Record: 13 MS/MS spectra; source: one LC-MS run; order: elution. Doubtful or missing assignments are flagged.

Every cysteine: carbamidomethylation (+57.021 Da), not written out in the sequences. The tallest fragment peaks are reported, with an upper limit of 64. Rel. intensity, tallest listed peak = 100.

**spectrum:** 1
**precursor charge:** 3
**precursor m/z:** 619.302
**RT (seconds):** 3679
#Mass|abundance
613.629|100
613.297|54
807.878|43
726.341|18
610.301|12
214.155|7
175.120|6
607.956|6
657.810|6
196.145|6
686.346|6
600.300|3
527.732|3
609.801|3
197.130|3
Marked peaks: 175.120 = y1, 686.346 = y5, 600.300 = y9++, 657.810 = y10++, 726.341 = y11++, 807.878 = y12++, 527.732 = b8-NH3++, 214.155 = a2, 613.297 = precursor-H2O+++, 613.629 = precursor-NH3+++
Assignment: QLYHDREEVTCHLR (0.90)
PTMs: only the fixed ones
Calculated monoisotopic mass: 1854.8795 Da
Explained intensity: 89%
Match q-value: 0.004
From protein: Ribosomal RNA large subunit methyltransferase M (rlmM, Q88L23)
Species: Pseudomonas putida
Measured neutral mass: 1854.884 Da

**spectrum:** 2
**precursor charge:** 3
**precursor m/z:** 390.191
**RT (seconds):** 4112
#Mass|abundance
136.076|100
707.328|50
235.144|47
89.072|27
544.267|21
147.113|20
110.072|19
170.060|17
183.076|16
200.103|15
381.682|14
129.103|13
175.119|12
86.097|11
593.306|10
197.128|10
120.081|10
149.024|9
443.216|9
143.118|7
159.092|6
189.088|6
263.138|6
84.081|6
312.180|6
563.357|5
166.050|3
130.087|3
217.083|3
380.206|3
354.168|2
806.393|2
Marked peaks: 175.119 = y1, 312.180 = y2, 443.216 = y3, 544.267 = y4, 707.328 = y5, 354.168 = y5++, 806.393 = y6, 200.103 = b2, 183.076 = b2-NH3, 235.144 = internal YV-CO, 263.138 = internal YV, 110.072 = immonium H, 136.076 = immonium Y
Assignment: AQYVYTMHR (0.99)
PTMs: none
Calculated monoisotopic mass: 1167.5495 Da
Explained intensity: 62%
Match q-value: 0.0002
From protein: Energy-dependent translational throttle protein EttA (ettA, Q88Q24)
Species: Pseudomonas putida
Measured neutral mass: 1167.551 Da

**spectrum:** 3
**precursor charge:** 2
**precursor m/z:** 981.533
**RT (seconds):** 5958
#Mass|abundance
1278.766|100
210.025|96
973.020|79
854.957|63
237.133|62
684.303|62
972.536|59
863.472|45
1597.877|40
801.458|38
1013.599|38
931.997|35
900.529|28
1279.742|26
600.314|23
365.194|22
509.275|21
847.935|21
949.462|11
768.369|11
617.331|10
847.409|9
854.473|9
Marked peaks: 617.331 = y6, 801.458 = y8, 900.529 = y9, 1013.599 = y10, 1278.766 = y12, 1597.877 = y15, 863.472 = y16++, 931.997 = y17++, 237.133 = b2, 365.194 = b3, 684.303 = b6, 949.462 = b8, 600.314 = y6-NH3, 854.473 = y16-H2O++, 854.957 = y16-NH3++, 972.536 = precursor-H2O++, 973.020 = precursor-NH3++
Assignment: VHQGFDHKLVALSAGVQR (0.90)
PTMs: none
Calculated monoisotopic mass: 1961.0595 Da
Explained intensity: 80%
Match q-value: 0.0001
From protein: Phosphoenolpyruvate synthase (ppsA, Q88L53)
Species: Pseudomonas putida
Measured neutral mass: 1961.051 Da

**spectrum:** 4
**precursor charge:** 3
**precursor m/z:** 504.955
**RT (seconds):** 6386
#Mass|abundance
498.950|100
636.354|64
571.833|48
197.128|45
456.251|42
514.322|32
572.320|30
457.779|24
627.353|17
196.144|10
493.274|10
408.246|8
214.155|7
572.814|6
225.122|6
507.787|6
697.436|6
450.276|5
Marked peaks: 408.246 = y6++, 457.779 = y7++, 514.322 = y8++, 571.833 = y9++, 636.354 = y10++, 627.353 = y10-H2O++, 225.122 = b2-NH3, 214.155 = a2, 498.950 = precursor-H2O+++
Assignment: QLEDIVNREIRK (0.90)
PTMs: none
Calculated monoisotopic mass: 1511.8420 Da
Explained intensity: 66%
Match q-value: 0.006
From protein: Alanine--tRNA ligase (alaS, Q88EI8)
Species: Pseudomonas putida
Measured neutral mass: 1511.843 Da

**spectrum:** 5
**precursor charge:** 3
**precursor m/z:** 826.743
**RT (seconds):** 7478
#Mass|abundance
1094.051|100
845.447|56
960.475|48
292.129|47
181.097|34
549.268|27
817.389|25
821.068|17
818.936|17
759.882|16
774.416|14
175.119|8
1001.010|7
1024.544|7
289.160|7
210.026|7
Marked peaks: 175.119 = y1, 774.416 = y7, 845.447 = y8, 960.475 = y9, 549.268 = y10++, 1001.010 = y17++, 1094.051 = y19++, 292.129 = b2, 759.882 = b12++, 817.389 = b13++, 821.068 = precursor-NH3+++
Assignment: YQADLKRPDFFHDAAQETAVR (0.90)
PTMs: none
Calculated monoisotopic mass: 2477.2088 Da
Explained intensity: 84%
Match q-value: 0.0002
From protein: Cell division protein ZapE (zapE, Q88NA0)
Species: Pseudomonas putida
Measured neutral mass: 2477.207 Da

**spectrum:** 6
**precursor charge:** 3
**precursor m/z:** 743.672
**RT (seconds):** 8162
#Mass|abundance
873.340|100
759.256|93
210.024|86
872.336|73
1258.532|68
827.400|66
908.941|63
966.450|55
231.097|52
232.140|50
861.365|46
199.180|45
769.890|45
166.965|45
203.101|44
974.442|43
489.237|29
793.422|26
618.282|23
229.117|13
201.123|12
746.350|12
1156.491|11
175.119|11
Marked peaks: 175.119 = y1, 232.140 = y2, 489.237 = y5, 618.282 = y6, 861.365 = y8, 974.442 = y9, 231.097 = b2, 1156.491 = b10, 203.101 = a2
Assignment: TEMTEEHLNAVLDQEAADGR (0.90)
PTMs: none
Calculated monoisotopic mass: 2228.0015 Da
Explained intensity: 28%
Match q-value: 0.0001
From protein: 6,7-dihydropteridine reductase (nfnB, Q88K59)
Species: Pseudomonas putida
Measured neutral mass: 2227.994 Da

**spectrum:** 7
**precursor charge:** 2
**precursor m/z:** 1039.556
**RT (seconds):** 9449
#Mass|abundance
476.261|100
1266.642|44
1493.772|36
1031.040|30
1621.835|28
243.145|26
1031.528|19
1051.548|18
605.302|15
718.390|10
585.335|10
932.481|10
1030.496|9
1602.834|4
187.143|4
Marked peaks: 476.261 = y4, 605.302 = y5, 718.390 = y6, 1051.548 = y9, 1266.642 = y11, 1493.772 = y13, 1621.835 = y14, 932.481 = y16++, 585.335 = b5, 1602.834 = b14, 187.143 = a2, 1031.040 = precursor-NH3++, 243.145 = internal NK
Assignment: TINKQNLSQGYILEPFGR (0.90)
PTMs: none
Calculated monoisotopic mass: 2077.0956 Da
Explained intensity: 92%
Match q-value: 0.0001
From protein: Alginate biosynthesis protein AlgA (PP_1776, Q88M00)
Species: Pseudomonas putida
Measured neutral mass: 2077.097 Da

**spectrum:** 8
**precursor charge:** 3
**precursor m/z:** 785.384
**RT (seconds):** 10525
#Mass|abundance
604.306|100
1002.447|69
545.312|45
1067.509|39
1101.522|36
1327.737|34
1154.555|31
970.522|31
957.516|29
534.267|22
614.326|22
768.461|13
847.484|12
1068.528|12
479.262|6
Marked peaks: 545.312 = y5, 1067.509 = y9, 534.267 = y9++, 1154.555 = y10, 614.326 = b6, 1002.447 = b10, 1101.522 = b11
Assignment: RVDSGVSEGDVVSPFYDPMLGK (0.90)
PTMs: none
Calculated monoisotopic mass: 2353.1260 Da
Explained intensity: 53%
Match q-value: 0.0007
From protein: Biotin carboxylase (mccA, Q88FM2)
Species: Pseudomonas putida
Measured neutral mass: 2353.130 Da

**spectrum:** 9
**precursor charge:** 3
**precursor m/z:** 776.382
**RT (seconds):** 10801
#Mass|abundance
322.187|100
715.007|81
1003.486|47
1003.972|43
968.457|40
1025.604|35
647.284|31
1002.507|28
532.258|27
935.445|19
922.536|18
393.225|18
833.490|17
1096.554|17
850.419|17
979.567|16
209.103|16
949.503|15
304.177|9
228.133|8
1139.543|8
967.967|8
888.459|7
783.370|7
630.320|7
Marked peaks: 532.258 = y4, 647.284 = y5, 888.459 = y7, 1002.507 = y8, 630.320 = y10++, 967.967 = y16++, 1003.486 = y17++, 715.007 = y18+++, 322.187 = b3, 393.225 = b4, 783.370 = b7, 1139.543 = b11, 304.177 = b3-H2O, 209.103 = internal HA, 228.133 = internal QV
Assignment: ALHAFDQVADAWNLKDGNWR (0.90)
PTMs: none
Calculated monoisotopic mass: 2326.1243 Da
Explained intensity: 63%
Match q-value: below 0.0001
From protein: Exopolyphosphatase (ppx, Q88CG5)
Species: Pseudomonas putida
Measured neutral mass: 2326.124 Da

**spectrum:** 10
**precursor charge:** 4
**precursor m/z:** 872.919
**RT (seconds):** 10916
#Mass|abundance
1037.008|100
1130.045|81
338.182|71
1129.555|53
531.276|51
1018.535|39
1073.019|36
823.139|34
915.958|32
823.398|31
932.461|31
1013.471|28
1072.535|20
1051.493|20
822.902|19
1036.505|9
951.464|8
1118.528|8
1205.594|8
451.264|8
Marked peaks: 531.276 = y5, 932.461 = y9, 1118.528 = y10, 1205.594 = y11, 1013.471 = y27+++, 338.182 = b3, 451.264 = b4, 1018.535 = b9
Assignment: ISHLGYSFIHGTFKDFDGNFSWDSAKPEASK (0.60)
Measured neutral mass: 3487.647 Da

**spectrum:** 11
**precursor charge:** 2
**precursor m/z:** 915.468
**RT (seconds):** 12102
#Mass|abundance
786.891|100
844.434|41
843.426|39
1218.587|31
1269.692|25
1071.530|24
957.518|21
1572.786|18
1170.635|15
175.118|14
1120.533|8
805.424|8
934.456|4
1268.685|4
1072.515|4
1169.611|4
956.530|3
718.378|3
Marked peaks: 175.118 = y1, 805.424 = y7, 934.456 = y8, 1071.530 = y9, 1218.587 = y10, 1572.786 = y14, 786.891 = y14++, 843.426 = y15++
Assignment: SGIPASVFHEGMSILER (0.90)
PTMs: none
Calculated monoisotopic mass: 1828.9142 Da
Explained intensity: 65%
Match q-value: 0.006
From protein: RNA polymerase-associated protein RapA (rapA, Q88NR0)
Species: Pseudomonas putida
Measured neutral mass: 1828.921 Da

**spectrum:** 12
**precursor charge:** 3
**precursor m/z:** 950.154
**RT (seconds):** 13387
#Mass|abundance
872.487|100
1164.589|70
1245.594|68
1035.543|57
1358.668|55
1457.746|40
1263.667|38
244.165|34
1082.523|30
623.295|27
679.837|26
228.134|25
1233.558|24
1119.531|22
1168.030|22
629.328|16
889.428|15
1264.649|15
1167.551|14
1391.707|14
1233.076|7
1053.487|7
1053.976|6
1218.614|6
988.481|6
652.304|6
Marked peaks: 244.165 = y2, 872.487 = y8, 1035.543 = y9, 1164.589 = y10, 1263.667 = y11, 1391.707 = y12, 652.304 = b7, 1082.523 = b11, 1245.594 = b12, 623.295 = b12++, 1358.668 = b13, 679.837 = b13++, 1457.746 = b14, 228.134 = internal VQ, 629.328 = internal PEAFAL
Assignment: EGGVTAHPYGLYLVQVEYPEAFALPK (0.90)
PTMs: none
Calculated monoisotopic mass: 2847.4483 Da
Explained intensity: 81%
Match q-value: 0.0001
From protein: tRNA pseudouridine synthase A (truA, A0A140FW51)
Species: Pseudomonas putida
Measured neutral mass: 2847.440 Da

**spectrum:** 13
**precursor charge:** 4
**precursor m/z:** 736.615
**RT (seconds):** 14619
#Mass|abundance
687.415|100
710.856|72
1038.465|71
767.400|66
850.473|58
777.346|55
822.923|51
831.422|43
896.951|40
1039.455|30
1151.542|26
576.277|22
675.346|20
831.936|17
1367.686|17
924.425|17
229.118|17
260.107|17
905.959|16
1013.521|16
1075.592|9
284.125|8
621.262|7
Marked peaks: 1075.592 = y10, 675.346 = y12++, 710.856 = y13++, 767.400 = y14++, 831.422 = y15++, 896.951 = y16++, 621.262 = b5, 777.346 = b7, 924.425 = b8, 1038.465 = b9, 1151.542 = b10, 576.277 = b10++, 822.923 = y15-NH3++, 260.107 = internal MQ
Assignment: ERGYDVGFNLMQIANCSESEIKALAK (0.90)
PTMs: only the fixed ones
Calculated monoisotopic mass: 2942.4266 Da
Explained intensity: 65%
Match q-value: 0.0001
From protein: Aldolase/synthase (PP_1791, Q88LY5)
Species: Pseudomonas putida
Measured neutral mass: 2942.431 Da

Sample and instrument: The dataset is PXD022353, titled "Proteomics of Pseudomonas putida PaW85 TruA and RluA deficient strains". Organism(s): Pseudomonas putida KT2440. Sample details: strain: PaW85 (KT2440 isogenic); material: whole cells; genotype: rluA deletion; medium: M9 glucose + casamino acids; time: mid-log phase. The proteins were cleaved with trypsin. Instrument of acquisition: LTQ Orbitrap XL.